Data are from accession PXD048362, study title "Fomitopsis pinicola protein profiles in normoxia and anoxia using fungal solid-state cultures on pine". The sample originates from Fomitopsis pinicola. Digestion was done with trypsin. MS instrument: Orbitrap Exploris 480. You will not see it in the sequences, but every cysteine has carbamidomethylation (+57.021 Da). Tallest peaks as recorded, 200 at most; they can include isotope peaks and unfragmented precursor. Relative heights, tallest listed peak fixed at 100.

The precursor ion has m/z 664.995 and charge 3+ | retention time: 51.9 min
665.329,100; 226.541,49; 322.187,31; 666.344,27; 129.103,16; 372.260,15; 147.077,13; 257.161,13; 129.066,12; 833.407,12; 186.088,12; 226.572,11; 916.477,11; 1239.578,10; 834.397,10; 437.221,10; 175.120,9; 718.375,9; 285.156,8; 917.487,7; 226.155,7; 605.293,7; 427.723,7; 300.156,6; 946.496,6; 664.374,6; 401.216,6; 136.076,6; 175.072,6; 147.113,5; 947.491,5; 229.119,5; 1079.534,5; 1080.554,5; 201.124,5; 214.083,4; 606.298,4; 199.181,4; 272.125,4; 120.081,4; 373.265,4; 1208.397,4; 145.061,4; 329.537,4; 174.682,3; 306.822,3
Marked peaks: y(1) 147.113, y(3) 372.260, y(9) 916.477, y(10) 1079.534, y(11) 1239.578, b(2) 129.066, b(3) 186.088, b(4) 285.156, y(1)-H2O 129.103, a(4) 257.161, EAA internal 272.125, VEA internal 300.156, imm Y 136.076, y(3) 13C 373.265, y(9) 13C 917.487
Peptide candidates: {"AGGVVEAAVCYSGDVADPKK": "90%"}
Modifications: only the fixed ones; Intensity explained: 26%; Cleavages seen: 8 of 19; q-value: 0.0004; Precursor neutral mass: 1991.963 Da